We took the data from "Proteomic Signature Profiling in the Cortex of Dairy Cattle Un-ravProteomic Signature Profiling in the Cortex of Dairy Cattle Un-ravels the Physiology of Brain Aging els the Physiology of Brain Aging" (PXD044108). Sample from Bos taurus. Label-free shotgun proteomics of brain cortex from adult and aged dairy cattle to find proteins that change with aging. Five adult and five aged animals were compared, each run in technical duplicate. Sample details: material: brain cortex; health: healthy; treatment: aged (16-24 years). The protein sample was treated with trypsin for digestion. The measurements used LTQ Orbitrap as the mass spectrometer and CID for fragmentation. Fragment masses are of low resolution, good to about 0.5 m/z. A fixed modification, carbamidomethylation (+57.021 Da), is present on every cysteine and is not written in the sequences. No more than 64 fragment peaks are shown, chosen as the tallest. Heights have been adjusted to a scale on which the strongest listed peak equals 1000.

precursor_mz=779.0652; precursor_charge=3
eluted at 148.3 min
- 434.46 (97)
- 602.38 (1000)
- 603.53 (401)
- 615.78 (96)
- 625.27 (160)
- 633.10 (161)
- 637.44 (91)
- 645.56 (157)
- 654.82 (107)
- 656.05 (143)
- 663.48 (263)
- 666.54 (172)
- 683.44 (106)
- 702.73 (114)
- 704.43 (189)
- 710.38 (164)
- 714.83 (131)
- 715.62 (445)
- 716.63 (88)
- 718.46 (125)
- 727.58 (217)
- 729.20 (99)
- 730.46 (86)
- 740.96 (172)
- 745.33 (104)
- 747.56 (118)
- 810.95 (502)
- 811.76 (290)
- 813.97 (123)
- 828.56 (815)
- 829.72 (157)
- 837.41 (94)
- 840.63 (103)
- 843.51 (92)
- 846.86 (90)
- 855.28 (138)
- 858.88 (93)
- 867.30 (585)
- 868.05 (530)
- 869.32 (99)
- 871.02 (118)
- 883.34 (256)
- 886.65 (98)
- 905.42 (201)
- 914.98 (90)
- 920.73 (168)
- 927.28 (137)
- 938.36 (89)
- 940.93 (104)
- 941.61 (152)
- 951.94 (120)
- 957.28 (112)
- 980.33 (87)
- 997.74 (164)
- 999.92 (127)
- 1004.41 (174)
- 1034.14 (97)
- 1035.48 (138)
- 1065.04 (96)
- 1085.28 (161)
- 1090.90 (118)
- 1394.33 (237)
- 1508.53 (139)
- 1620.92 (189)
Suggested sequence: IYEGSILEVDCDILIPAASEK
Estimated confidence: fairly high, 90%
Elemental formula: C103H167N23O36S; Explained intensity: 45%; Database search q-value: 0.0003; Observed mass: 2334.174 Da; Residues whose order the peaks leave open: I1-I6, L7-E8, D10-D12, P16-A17, A18-K21
Matched peaks:
434.46  y4
602.38  y6
603.53  y6 13C
663.48  b6
666.54  y12 2+
715.62  y7
716.63  y7 13C
810.95  b14 2+
828.56  y8
829.72  y8 13C
837.41  y15 2+
867.30  b15 2+
905.42  b8
941.61  y9
951.94  b17 2+
1004.41  b9
1620.92  b14